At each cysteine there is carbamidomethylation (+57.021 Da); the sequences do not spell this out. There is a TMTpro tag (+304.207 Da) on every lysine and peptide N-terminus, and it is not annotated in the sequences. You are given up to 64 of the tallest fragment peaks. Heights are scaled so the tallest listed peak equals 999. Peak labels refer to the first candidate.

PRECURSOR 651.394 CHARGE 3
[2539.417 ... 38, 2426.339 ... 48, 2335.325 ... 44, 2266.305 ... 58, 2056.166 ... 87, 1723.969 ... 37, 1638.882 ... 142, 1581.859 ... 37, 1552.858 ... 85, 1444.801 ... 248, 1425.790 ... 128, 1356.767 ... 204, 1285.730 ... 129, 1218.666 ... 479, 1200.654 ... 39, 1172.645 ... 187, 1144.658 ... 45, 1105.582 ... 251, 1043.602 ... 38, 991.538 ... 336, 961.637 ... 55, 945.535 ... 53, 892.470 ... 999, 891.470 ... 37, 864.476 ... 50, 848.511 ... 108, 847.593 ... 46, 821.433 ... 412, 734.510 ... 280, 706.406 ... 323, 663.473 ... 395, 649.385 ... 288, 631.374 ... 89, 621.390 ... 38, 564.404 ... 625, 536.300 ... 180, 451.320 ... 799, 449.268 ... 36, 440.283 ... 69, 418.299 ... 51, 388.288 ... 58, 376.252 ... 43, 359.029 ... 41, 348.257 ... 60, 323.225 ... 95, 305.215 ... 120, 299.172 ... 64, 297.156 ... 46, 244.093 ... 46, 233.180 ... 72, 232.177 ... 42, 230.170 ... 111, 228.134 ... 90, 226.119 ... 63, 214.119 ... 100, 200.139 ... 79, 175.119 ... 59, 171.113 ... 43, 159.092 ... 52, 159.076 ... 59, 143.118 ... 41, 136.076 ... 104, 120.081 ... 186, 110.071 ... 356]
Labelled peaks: y1 = 451.320, y2 = 564.404, y3 = 663.473, y4 = 734.510, y5 = 847.593, y6 = 961.637, b2 = 449.268, b3 = 536.300, b4 = 649.385, b5 = 706.406, b6 = 821.433, b7 = 892.470, b8 = 991.538, b9 = 1105.582, b10 = 1218.666, b4-H2O = 631.374, b10-H2O = 1200.654, a4 = 621.390, a7 = 864.476, internal LG-CO = 143.118, internal LG = 171.113, internal NL-CO = 200.139, internal VN = 214.119, internal NL = 228.134, internal GN(deam)A = 244.093, internal NLA = 299.172, cleaved tag = 305.215
Suggested sequence: GSSLGN(deam)AVNLAVLK
P(correct): 99%
Next best: n/a
Molecular formula: C74[13C]14H152N18[15N]4O26
Matched intensity: 65%
Backbone bonds with an ion: 12 of 13
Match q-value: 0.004

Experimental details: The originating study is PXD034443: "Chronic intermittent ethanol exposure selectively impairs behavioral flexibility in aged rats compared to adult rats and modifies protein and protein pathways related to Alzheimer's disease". Source organism: Rattus norvegicus. Sample conditions: material: hippocampus; time: aged (70 weeks old at start); tmt mix: ethanol gavage and water gavage rats; fraction: 9. Digestion of the proteins employed trypsin. MS instrument: Q Exactive HF.